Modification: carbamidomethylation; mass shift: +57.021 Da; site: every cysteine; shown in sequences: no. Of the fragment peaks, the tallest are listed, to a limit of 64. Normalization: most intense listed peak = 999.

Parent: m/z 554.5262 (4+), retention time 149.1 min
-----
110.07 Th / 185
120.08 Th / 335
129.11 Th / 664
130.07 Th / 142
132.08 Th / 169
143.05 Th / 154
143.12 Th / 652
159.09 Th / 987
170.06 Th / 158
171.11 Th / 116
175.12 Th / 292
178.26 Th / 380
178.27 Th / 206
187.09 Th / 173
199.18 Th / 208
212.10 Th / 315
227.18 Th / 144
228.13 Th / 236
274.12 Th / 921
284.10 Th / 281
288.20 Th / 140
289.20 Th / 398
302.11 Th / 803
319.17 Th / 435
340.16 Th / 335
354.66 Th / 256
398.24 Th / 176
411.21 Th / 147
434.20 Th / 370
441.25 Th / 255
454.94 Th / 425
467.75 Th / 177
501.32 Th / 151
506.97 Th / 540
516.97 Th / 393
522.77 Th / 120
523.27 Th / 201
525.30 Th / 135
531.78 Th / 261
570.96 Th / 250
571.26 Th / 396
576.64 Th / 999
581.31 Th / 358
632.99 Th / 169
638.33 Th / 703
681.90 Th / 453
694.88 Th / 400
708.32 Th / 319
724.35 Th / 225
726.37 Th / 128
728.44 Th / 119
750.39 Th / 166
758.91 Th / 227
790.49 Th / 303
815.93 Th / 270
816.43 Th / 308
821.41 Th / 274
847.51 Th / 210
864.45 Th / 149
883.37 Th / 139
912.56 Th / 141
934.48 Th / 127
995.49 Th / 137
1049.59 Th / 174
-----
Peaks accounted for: 175.12 -> y1, 319.17 -> y3, 434.20 -> y4, 571.26 -> y5, 708.32 -> y6, 354.66 -> y6^2+, 821.41 -> y7, 411.21 -> y7^2+, 934.48 -> y8, 467.75 -> y8^2+, 531.78 -> y9^2+, 581.31 -> y10^2+, 638.33 -> y11^2+, 694.88 -> y12^2+, 758.91 -> y13^2+, 815.93 -> y14^2+, 864.45 -> y15^2+, 576.64 -> y15^3+, 302.11 -> b2, 522.77 -> y9-H2O^2+, 523.27 -> y9-NH3^2+, 750.39 -> y13-NH3^2+, 284.10 -> b2-H2O, 274.12 -> a2, 199.18 -> int IL-CO, 212.10 -> int PN, 227.18 -> int IL, 228.13 -> int LN, 340.16 -> int PNQ, 110.07 -> imm. H, 159.09 -> imm. W, 816.43 -> y14^2+ isotope
What it could be: {"DWWPNQLNVQILHHN[+0.9840]SGR": "very high, 99%"}
PTMs: deamidation on N15 | Molecular formula: C99H143N31O28 | Calculated mass: 2214.0719 Da | Mass error: +1.7 ppm | Bonds covered: 15 of 17 | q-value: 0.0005 | Measured neutral mass: 2214.076 Da | Residues the ladder does not order: D1-W2, S16-G17

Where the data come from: The analysed material came from Rhizobium etli CFN 42. Sample conditions: strain: CFN42; material: free-living cells; setting: free-living culture; time: 6 h growth; medium: minimal medium with ammonium chloride and succinate. Peptides were produced with trypsin as the protease. Mass spectrometer: LTQ. Fragmentation method: HCD.